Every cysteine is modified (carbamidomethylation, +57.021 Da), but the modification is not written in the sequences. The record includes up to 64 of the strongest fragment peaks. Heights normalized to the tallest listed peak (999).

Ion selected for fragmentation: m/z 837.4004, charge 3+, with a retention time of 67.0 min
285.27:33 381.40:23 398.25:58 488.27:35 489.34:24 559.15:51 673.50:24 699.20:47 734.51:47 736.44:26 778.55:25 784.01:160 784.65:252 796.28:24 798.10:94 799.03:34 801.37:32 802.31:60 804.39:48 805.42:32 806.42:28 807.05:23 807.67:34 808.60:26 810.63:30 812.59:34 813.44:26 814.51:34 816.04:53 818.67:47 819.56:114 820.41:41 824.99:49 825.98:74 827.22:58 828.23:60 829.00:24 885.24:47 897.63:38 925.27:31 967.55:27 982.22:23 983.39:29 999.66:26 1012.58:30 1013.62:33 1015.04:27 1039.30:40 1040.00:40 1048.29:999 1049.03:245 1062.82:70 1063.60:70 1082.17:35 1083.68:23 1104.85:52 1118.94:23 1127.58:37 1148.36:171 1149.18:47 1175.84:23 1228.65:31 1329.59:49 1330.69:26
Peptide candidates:
1. SQSIPTQSSKPDLEDYSSDAVQK (99%)
PTMs: none
Formula: C105H168N28O43
Intensity explained: 33%
Backbone bonds with an ion: 5 of 22
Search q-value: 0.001
Residues whose order the peaks leave open: S1-Q2, S3-I4, T6-S9, K10-E14, D15-K23
Assigned peaks: 398.25 b4-H2O | 798.10 y14++ | 999.66 y18++ | 1012.58 y9 | 1048.29 y19++ | 1148.36 y21++

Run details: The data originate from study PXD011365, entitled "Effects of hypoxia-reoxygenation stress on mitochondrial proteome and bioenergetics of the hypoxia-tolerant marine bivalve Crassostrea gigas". This sample is of Magallana gigas origin. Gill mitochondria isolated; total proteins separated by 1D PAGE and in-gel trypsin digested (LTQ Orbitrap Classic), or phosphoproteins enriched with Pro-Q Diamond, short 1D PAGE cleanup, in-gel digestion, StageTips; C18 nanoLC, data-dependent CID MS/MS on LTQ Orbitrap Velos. Conditions of this sample: material: gill mitochondria; extract: phosphoprotein-enriched mitochondrial proteins. The protein sample was treated with trypsin for digestion. Fragmentation type: CID. Low-resolution MS/MS; allow 0.5 m/z on fragment masses.